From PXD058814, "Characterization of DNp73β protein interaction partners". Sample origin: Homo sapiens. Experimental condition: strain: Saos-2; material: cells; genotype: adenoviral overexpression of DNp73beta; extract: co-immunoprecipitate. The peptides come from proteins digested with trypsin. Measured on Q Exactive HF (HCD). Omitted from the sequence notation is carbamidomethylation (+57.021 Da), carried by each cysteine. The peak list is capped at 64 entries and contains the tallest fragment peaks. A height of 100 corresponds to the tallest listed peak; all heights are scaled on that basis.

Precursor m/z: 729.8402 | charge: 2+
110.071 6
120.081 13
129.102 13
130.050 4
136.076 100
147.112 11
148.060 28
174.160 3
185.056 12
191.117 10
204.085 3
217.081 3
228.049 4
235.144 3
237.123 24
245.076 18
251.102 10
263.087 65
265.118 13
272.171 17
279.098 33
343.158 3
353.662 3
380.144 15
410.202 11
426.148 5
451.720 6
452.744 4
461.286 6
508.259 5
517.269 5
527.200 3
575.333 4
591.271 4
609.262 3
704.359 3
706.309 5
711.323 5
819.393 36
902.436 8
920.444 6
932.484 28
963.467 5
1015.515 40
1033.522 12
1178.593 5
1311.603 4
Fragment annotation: y1+ +E = 148.06; y2+ +D = 263.09; y3+ +Y = 426.15; y4+ +T = 527.20; b4+ = 461.29; b5+ +N = 575.33; b6+ +E = 704.36; b7+ +D = 819.39; b7++ = 410.20; b8+ +I = 932.48; b9+ +T = 1033.52; b9++ = 517.27; b11+ +YD = 1311.60; y1-H2O+ = 130.05; y2-H2O+ = 245.08; b9-H2O+ = 1015.52; b9-H2O++ = 508.26; b10-H2O+ = 1178.59; internal-TY-CO = 237.12; internal-YD-CO = 251.10; internal-TY = 265.12; internal-YD = 279.10; internal-TYD = 380.14; internal-PIHNED = 706.31; imm(H) = 110.07; imm(Y) = 136.08
Suggested sequence: IPIHNEDITYDE
Certainty: very high
Theoretical neutral mass: 1457.6674 Da | Intensity explained: 78% | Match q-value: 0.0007 | From protein: Protein TFG (TFG, Q92734) | Position in protein: 24-35 | Taxon: Homo sapiens | Observed mass: 1457.666 Da